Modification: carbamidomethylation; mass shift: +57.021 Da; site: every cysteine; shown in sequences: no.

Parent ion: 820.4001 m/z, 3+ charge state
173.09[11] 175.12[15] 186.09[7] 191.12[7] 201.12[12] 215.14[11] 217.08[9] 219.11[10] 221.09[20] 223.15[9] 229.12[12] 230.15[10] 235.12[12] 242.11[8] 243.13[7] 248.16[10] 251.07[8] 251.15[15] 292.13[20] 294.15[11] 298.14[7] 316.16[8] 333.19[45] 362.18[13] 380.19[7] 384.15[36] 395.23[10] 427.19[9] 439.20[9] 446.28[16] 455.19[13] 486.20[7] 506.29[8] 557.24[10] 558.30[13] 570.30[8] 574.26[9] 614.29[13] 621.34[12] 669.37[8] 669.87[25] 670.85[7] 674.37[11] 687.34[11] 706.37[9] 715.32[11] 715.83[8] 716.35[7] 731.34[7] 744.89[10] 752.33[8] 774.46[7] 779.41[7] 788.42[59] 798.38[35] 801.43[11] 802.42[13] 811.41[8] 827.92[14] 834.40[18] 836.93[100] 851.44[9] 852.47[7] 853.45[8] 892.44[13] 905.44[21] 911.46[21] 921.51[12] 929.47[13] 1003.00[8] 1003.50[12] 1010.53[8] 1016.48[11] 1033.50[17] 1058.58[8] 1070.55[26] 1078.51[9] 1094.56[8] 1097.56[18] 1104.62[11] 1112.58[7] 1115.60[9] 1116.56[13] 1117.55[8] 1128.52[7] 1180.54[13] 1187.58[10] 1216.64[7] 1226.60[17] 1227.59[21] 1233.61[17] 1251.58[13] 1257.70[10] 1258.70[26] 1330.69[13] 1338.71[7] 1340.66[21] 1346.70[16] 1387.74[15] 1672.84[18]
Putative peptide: YGYAFGQPSGTGGTGHFTQVIWK, probability 99%
Molecular formula: C115H159N29O32 | Mass error: +3.2 ppm | Matched intensity: 31% | Cleavages seen: 14 of 22
Peak assignments: 221.09 (b2), 242.11 (int. PSG), 292.13 (int. GYA), 333.19 (y2), 384.15 (b3), 427.19 (a4), 439.20 (int. GYAF), 446.28 (y3), 455.19 (b4), 558.30 (y9²⁺), 744.89 (y14²⁺), 774.46 (y6), 827.92 (y16-H2O²⁺), 836.93 (y16²⁺), 892.44 (y17-NH3²⁺), 921.51 (y7), 929.47 (y18²⁺), 1003.00 (y19²⁺), 1003.50 (y19²⁺+i), 1058.58 (y8), 1115.60 (y9), 1216.64 (y10), 1330.69 (y12), 1672.84 (y16)
Looks chimeric with: LDSVESVIPYEYAR, charge 2, m/z 820.91; its peaks: 175.12 (y1), 229.12 (b2), 798.38 (y6), 911.46 (y7), 1010.53 (y8), 1097.56 (y9), 1226.60 (y10)

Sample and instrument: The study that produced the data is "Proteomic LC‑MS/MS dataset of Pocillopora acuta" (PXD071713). Organism: Pocillopora acuta. The sample: material: whole larvae (pool of 10); time: planula larva. Digest: trypsin. How were the spectra acquired? On Q Exactive HF, using HCD.